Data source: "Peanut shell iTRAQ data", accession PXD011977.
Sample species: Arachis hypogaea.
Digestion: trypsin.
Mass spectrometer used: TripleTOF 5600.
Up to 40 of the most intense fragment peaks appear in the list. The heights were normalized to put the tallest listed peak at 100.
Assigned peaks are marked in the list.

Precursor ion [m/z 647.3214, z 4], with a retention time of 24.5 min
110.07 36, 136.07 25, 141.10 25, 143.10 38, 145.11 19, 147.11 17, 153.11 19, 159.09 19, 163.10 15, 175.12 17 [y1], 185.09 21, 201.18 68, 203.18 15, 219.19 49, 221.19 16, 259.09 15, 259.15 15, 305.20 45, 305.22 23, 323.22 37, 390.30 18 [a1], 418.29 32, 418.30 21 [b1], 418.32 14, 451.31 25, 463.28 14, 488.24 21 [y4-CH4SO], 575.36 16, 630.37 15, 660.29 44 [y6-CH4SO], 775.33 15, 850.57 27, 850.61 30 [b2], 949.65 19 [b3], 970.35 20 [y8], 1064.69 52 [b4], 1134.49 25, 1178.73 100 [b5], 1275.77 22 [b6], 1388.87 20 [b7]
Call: [iTRAQ8plex]-IK[iTRAQ8plex]VDNPIVEMDGDEM[Oxidation]TR (prob. 0.60); alternatively [iTRAQ8plex]-IK[iTRAQ8plex]VDNPIVEM[Oxidation]DGDEMTR (prob. 0.35)
Protein: Isocitrate dehydrogenase [NADP] (Ahy_A07g032256, A0A444YCA5)
Organism: Arachis hypogaea
Neutral mass: 2585.256 Da